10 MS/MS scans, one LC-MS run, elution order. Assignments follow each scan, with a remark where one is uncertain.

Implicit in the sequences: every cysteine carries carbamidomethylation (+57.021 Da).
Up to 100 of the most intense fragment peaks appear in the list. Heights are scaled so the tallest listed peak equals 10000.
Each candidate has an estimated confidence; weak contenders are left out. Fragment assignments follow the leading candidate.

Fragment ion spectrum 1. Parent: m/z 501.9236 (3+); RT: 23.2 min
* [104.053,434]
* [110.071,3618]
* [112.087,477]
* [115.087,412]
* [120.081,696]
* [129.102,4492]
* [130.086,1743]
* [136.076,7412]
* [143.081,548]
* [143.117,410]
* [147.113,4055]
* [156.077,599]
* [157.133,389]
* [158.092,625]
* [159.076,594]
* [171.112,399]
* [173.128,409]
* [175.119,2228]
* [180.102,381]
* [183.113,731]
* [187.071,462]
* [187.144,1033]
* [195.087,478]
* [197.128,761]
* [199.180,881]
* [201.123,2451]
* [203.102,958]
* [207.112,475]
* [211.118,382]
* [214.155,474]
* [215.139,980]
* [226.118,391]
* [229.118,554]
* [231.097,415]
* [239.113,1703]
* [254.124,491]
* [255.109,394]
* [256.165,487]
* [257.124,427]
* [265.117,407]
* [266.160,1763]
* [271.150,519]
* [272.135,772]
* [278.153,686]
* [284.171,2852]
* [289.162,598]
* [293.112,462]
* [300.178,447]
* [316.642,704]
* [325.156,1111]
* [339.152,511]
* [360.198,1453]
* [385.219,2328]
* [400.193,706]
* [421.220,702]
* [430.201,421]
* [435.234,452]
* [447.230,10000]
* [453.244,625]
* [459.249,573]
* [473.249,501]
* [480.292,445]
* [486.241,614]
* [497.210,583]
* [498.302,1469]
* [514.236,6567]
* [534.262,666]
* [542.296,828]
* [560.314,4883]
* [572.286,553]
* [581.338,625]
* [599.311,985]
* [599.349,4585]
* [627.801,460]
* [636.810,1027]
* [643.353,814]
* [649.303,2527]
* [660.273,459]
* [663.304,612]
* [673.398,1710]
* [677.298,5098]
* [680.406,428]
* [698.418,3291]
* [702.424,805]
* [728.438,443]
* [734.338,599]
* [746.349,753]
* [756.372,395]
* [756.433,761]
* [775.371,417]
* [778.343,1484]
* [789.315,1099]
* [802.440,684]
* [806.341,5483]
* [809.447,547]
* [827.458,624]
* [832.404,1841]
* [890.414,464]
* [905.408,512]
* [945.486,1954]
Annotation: {"y1 +K": 147.113, "y2 +H": 284.171, "y3 +T": 385.219, "y4 +L": 498.302, "y5 +T": 599.349, "y5++": 300.178, "y6 +V": 698.418, "y7 +E": 827.458, "b2 +NR": 271.150, "b3 +E": 400.193, "b4 +N": 514.236, "b5 +Y": 677.298, "b5++": 339.152, "b6 +E": 806.341, "b7 +V": 905.408, "y1-H2O": 129.102, "y1-NH3": 130.086, "y2-H2O": 266.160, "y4-H2O": 480.292, "y5-H2O": 581.338, "y6-H2O": 680.406, "y7-H2O": 809.447, "b2-NH3": 254.124, "b4-NH3": 497.210, "b5-NH3": 660.273, "b6-NH3": 789.315, "a4": 486.241, "a5": 649.303, "a6": 778.343, "int(VT-CO)": 173.128, "int(VT-H2O)": 183.113, "int(TL-CO)": 187.144, "int(TL-H2O)": 197.128, "int(VT)": 201.123, "int(TH-CO)": 211.118, "int(TL)": 215.139, "int(EV)": 229.118, "int(TH)": 239.113, "int(YE-CO)": 265.117, "int(YE)": 293.112, "int(TLTH)": 453.244, "imm. H": 110.071, "imm. R-NH3": 112.087, "imm. Y": 136.076}
Peptide: NRENYEVTLTHK
Posterior probability: 99%
Lower-ranked matches: none close
Source protein: OCIA domain-containing protein 1 (ociad1, A0A671YHS1) | Location: 255-266 | Measured neutral mass: 1502.749 Da

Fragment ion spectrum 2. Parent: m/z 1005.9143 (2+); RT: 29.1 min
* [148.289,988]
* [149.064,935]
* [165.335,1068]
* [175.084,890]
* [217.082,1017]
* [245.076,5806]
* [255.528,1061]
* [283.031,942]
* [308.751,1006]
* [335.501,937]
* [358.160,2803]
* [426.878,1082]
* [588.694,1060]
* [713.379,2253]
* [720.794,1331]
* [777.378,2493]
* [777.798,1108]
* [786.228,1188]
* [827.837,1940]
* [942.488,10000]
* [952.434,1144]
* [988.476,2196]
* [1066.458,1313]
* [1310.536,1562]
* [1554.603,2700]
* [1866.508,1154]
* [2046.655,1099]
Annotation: {"y9": 1066.458, "y11 +ED": 1310.536, "y13 +DE": 1554.603, "y13++": 777.798, "b2 +DE": 245.076, "b3 +I": 358.160, "a2": 217.082}
Peptide: DEIVDEEDDDESTRTDK
Posterior probability: 90%
Lower-ranked matches: none close
Measured neutral mass: 2009.814 Da

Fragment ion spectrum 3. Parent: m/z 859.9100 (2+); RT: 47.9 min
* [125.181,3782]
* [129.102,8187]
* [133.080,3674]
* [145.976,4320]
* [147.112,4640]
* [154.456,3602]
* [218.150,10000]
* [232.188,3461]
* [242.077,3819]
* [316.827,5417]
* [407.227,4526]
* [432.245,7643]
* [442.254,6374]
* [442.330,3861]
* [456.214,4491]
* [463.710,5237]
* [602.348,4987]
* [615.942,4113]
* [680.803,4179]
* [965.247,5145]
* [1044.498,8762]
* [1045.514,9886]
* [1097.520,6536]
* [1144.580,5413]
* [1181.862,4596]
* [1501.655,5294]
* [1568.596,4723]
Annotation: {"y1 +K": 147.112, "y2 +A": 218.150, "y4 +VD": 432.245, "y6 +AV": 602.348, "y10": 1045.514, "y11 +V": 1144.580, "b14": 1501.655, "y1-H2O": 129.102}
Peptide: DESDKVDEAQAVVDAK
Posterior probability: 90%
Lower-ranked matches: none close
Source protein: Annexin (ANXA4, A0A671WET7) | Location: 167-182 | Measured neutral mass: 1717.805 Da

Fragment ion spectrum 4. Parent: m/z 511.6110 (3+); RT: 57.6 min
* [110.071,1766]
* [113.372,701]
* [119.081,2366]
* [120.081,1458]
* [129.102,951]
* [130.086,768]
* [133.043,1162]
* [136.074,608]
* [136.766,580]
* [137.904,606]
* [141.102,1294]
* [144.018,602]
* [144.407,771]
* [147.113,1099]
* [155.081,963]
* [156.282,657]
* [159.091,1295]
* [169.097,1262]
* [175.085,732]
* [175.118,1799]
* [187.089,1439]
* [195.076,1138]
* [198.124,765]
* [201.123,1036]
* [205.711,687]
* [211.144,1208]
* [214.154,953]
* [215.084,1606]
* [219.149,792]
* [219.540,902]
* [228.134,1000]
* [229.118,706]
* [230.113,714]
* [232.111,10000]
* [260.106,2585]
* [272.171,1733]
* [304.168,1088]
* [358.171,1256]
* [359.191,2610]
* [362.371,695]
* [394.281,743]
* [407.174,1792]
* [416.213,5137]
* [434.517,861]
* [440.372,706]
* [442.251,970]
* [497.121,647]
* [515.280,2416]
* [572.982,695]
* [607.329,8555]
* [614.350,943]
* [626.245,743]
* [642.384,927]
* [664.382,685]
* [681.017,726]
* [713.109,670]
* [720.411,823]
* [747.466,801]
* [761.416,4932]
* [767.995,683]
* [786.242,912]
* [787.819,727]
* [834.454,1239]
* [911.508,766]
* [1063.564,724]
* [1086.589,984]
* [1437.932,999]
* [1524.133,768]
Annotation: {"y1 +R": 175.118, "y2 +P": 272.171, "y5 +PTH": 607.329, "y5++": 304.168, "y6 +I": 720.411, "y7 +N": 834.454, "b2 +TQ": 230.113, "b3 +Q": 358.171, "imm. H": 110.071}
Peptide: TQQIDINIPTHPR
Posterior probability: 99%
Lower-ranked matches: none close
Source protein: Plexin b2a, tandem duplicate 1 (PLXNB2, A0A671Y1Q8) | Location: 554-566 | Measured neutral mass: 1531.811 Da

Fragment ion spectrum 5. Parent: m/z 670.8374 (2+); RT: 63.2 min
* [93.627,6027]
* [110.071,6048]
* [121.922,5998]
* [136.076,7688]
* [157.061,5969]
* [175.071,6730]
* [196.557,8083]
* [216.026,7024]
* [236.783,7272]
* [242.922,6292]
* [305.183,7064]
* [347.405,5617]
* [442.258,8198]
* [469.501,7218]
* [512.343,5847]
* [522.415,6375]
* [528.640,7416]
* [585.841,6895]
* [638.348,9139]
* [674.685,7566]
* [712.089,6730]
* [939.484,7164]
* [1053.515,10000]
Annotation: {"y3 +TGK": 305.183, "y6 +YGL": 638.348, "y9 +SVD": 939.484, "y11 +GG": 1053.515, "b2 +SS": 175.071, "b2-H2O": 157.061, "imm. Y": 136.076}
Peptide: SSLGGSVDYGLTGK
Posterior probability: 90%
Lower-ranked matches: none close
Source protein: Complex I assembly factor ACAD9, mitochondrial (ACAD9, A0A671WD65) | Location: 483-496 | Measured neutral mass: 1339.660 Da

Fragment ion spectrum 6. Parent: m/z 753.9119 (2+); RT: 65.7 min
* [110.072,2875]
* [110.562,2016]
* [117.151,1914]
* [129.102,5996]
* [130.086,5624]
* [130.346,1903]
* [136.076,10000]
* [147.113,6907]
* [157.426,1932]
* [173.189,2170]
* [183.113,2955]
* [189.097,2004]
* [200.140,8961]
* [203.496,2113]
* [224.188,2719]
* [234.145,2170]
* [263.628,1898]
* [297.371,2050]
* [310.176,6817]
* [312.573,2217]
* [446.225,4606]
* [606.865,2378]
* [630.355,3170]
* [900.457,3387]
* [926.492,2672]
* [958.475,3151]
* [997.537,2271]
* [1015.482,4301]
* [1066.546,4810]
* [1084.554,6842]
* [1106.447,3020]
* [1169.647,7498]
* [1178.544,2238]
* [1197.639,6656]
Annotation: {"y1 +K": 147.113, "y2 +Y": 310.176, "b8": 926.492, "b9 +A": 997.537, "b10 +S": 1084.554, "b11 +L": 1197.639, "y1-H2O": 129.102, "y1-NH3": 130.086, "b10-H2O": 1066.546, "a11": 1169.647, "imm. Y": 136.076}
Peptide: ELIREEGVASLYK
Posterior probability: 90%
Lower-ranked matches: none close
Source protein: Mitochondrial carnitine/acylcarnitine carrier protein (SLC25A20, A0A671YU53) | Location: 255-267 | Measured neutral mass: 1505.809 Da

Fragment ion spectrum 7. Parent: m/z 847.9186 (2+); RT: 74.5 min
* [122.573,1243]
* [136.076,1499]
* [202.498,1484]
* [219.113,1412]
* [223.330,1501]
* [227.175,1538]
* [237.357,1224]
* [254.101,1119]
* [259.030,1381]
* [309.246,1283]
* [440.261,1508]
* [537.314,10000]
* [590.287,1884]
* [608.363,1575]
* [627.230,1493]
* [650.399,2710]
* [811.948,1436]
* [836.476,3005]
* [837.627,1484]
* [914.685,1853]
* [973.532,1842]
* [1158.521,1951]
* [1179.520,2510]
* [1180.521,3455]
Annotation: {"y4": 440.261, "y5 +P": 537.314, "y6 +L": 650.399, "y7 +W": 836.476, "y8 +H": 973.532, "b9": 1158.521, "imm. Y": 136.076}
Peptide: VETNYDHWLPPPAR
Posterior probability: 90%
Lower-ranked matches: none close
Measured neutral mass: 1693.823 Da

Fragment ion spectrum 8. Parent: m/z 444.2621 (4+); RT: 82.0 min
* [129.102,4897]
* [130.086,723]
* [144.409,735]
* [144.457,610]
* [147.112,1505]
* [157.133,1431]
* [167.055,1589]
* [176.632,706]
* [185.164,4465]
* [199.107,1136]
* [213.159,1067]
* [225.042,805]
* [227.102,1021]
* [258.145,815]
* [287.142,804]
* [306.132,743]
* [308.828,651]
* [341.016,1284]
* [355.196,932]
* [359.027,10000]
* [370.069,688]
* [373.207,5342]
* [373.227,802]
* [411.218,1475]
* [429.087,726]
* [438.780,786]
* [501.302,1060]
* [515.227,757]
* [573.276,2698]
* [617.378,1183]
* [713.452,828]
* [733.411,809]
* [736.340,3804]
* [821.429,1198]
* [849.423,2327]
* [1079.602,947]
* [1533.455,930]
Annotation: {"y1 +K": 147.112, "y3 +PE": 373.207, "y4 +K": 501.302, "y6 +VL": 713.452, "b2 +IV": 213.159, "y1-H2O": 129.102, "y1-NH3": 130.086, "y2-H2O": 258.145, "y3-H2O": 355.196, "a2": 185.164, "int(PFRGD)": 573.276, "int(PFRGDY)": 736.340}
Peptide: IVPFRGDYLVLKPEK
Posterior probability: 90%
Lower-ranked matches: none close
Source protein: L-2-hydroxyglutarate dehydrogenase, mitochondrial (L2HGDH, A0A671X3U8) | Location: 287-301 | Measured neutral mass: 1773.019 Da

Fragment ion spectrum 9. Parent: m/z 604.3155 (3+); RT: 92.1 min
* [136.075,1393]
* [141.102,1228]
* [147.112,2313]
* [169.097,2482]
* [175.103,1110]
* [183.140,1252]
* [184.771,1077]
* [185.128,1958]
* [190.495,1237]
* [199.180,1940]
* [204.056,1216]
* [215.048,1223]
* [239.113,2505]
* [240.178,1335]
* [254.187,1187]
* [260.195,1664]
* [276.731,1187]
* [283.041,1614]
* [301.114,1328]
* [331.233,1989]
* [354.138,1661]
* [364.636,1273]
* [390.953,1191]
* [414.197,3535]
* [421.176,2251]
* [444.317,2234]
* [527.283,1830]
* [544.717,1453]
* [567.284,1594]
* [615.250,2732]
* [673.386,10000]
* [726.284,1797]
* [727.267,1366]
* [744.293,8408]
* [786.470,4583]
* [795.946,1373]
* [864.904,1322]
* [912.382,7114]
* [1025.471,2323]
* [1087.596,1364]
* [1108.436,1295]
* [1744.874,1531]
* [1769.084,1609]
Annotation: {"y1 +K": 147.112, "y2 +I": 260.195, "y3 +A": 331.233, "y4 +I": 444.317, "y7 +GGD": 673.386, "y8 +I": 786.470, "b2 +TH": 239.113, "b3 +D": 354.138, "b5 +FN": 615.250, "b6 +E": 744.293, "b7++ +P": 421.176, "b8 +A": 912.382, "b9 +L": 1025.471, "b6-H2O": 726.284, "b6-NH3": 727.267, "int(PA-CO)": 141.102, "int(PA)": 169.097, "int(AL)": 185.128}
Peptide: THDFNEPALIGGDIAIK
Posterior probability: 99%
Lower-ranked matches: none close
Source protein: Metalloendopeptidase (LOC115580127, A0A671UHR6) | Location: 48-64 | Measured neutral mass: 1809.925 Da

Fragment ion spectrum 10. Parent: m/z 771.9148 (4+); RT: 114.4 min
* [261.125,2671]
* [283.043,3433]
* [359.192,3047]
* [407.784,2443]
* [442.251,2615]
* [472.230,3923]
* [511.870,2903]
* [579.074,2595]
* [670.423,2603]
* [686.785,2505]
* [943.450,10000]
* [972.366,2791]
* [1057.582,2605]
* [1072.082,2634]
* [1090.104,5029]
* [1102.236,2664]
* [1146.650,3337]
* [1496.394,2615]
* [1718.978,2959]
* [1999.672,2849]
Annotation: {"y3 +PDK": 359.192, "y8": 943.450, "y8++": 472.230, "b2 +LM(ox)": 261.125}
Peptide: LM(ox)ANPNHLSTLVNRPALGILPPENFPDK
Posterior probability: 60%
Lower-ranked matches: something unlisted (confidence 40%)
Measured neutral mass: 3083.630 Da

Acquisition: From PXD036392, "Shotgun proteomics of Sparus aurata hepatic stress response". The sample comes from Sparus aurata. Sample conditions: material: liver; trial: overcrowding; time: 54 days. Cleaved with trypsin. These spectra were measured on Q Exactive.